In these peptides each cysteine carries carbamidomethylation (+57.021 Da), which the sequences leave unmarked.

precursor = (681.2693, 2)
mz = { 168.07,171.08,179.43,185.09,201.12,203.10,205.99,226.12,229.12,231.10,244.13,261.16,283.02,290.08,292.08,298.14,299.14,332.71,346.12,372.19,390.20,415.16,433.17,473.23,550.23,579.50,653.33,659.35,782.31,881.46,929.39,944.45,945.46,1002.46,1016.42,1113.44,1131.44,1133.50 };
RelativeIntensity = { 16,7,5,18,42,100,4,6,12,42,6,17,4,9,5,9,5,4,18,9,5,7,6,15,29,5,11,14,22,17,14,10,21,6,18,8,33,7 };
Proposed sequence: TEDSFTMCENK [99%]
PTMs: only the fixed ones
Monoisotopic mass: 1360.5275 Da
Cleavages seen: 7 of 10
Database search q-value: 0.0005
Measured neutral mass: 1360.524 Da
Order taken from the database: T1-E2, T6-M7, N10-K11
Fragment assignments:
a2 203.10
b2 231.10
y2-NH3 244.13
y2 261.16
int(CE) 290.08
int(MC) 292.08
b3 346.12
y3-H2O 372.19
y3 390.20
y4 550.23
y6 782.31
y7 929.39
y8 1016.42
y9-H2O 1113.44
y9 1131.44

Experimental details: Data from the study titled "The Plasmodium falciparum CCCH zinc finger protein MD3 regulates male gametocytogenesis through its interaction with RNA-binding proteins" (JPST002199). Sample details: organism: Plasmodium falciparum. Peptides were produced with trypsin as the protease. Precursors were fragmented using HCD.